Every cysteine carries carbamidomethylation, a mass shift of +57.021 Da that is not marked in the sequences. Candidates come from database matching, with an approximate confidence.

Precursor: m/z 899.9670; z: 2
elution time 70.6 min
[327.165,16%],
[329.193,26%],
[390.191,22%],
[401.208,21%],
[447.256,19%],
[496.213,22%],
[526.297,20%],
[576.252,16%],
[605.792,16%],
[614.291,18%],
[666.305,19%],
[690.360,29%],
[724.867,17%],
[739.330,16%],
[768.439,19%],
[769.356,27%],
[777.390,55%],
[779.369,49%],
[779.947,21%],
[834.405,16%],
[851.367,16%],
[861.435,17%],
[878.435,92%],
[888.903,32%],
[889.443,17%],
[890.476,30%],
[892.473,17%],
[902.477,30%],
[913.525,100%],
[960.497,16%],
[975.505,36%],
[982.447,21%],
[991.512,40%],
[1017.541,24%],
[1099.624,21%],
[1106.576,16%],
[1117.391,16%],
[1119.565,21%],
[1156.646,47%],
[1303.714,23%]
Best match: FSNFFGSVPIFNIPGR (fairly high)
Modified residues: none | Chemical formula: C87H123N21O21 | Precursor mass error: -0.4 ppm | Order not shown by the fragments: F1-F4, S7-V8, P9-I13, P14-R16
Explained peaks: y3 = 329.193; b4 = 496.213; y8 = 913.525; y10 = 1099.624; y11 = 1156.646; y12 = 1303.714

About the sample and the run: Taxon: Arabidopsis thaliana. Sample conditions: extract: IgG bead affinity purification, in-gel tryptic digest. Proteolytic enzyme: trypsin. Note that the instrument was maXis.